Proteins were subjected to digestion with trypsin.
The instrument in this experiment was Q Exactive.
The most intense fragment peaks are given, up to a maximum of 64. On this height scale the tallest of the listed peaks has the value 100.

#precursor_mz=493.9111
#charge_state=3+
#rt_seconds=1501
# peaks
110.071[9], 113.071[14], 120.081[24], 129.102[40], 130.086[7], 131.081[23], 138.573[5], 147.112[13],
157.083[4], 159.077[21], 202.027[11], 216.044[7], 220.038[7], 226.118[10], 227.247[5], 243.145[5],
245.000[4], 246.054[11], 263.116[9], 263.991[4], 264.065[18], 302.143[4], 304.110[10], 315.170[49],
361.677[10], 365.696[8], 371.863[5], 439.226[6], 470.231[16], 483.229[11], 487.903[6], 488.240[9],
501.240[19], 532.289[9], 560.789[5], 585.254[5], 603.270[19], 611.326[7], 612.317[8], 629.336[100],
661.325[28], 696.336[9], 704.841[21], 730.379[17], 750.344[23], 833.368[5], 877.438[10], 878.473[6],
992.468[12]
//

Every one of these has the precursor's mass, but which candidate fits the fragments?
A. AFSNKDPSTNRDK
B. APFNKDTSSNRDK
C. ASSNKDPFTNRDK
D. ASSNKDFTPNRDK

D
Count of matched b and y ions: 3 for A, 3 for B, 12 for C and 17 for D.

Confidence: high
Explained peaks: [(147.11, "y1"), (532.29, "y4"), (629.34, "y5"), (315.17, "y5 2+"), (730.38, "y6"), (365.70, "y6 2+"), (877.44, "y7"), (439.23, "y7 2+"), (992.47, "y8"), (560.79, "y9 2+"), (661.33, "y11 2+"), (704.84, "y12 2+"), (159.08, "b2"), (488.24, "b5"), (603.27, "b6"), (302.14, "b6 2+"), (750.34, "b7"), (129.10, "y1-H2O"), (130.09, "y1-NH3"), (611.33, "y5-H2O"), (612.32, "y5-NH3"), (696.34, "y12-NH3 2+"), (470.23, "b5-H2O"), (585.25, "b6-H2O"), (833.37, "b8-H2O"), (131.08, "a2"), (487.90, "parent-H2O 3+"), (243.15, "int. NK"), (483.23, "int. PNRD"), (120.08, "imm F")]